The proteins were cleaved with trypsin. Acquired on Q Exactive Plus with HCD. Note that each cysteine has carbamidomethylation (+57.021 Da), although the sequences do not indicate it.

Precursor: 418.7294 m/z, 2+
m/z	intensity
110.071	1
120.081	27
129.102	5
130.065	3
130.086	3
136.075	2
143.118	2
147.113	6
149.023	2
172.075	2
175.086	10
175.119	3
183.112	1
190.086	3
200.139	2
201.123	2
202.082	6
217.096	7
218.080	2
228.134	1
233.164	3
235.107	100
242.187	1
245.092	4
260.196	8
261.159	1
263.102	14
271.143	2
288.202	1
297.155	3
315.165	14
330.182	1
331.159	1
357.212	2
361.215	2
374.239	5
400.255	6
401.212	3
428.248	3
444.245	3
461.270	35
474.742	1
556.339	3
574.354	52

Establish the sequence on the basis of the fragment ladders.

With m/z 418.7294 and charge 2+, the precursor has a neutral mass of 835.444 Da.

Here is the y series, read from the C-terminus and starting from water plus a proton (19.018):
y1 147.113: +128.095 = K
y2 260.196: +113.083 = L/I
y3 374.239: +114.043 = N
y4 461.270: +87.031 = S
y5 574.354: +113.084 = L/I
Gap from the last y ion to MH+: 262.10 = a gap that may be D + F, or M + M (this step gives no order)

Result: <gap 262.10>LSNLK, incomplete where a mass is shown. Read L as L or I.

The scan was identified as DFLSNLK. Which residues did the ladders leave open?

DF weighs 262.095, for the gap of 262.10.
Total: 835.444 Da calculated, 835.444 Da from the precursor.

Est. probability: 99%
Assignments: 120.081 = Imm-F | 129.102 = y1-H2O | 130.086 = y1-NH3 | 147.113 = y1 | 183.112 = int LS-H2O | 200.139 = int NL-CO | 201.123 = int LS | 202.082 = int SN | 228.134 = int NL | 233.164 = int FL-CO | 235.107 = a2 | 242.187 = y2-H2O | 245.092 = b2-H2O | 260.196 = y2 | 261.159 = int FL | 263.102 = b2 | 297.155 = int LSN-H2O | 315.165 = int LSN | 357.212 = y3-NH3 | 361.215 = y6^2+ | 374.239 = y3 | 428.248 = int LSNL | 444.245 = y4-NH3 | 461.270 = y4 | 556.339 = y5-H2O | 574.354 = y5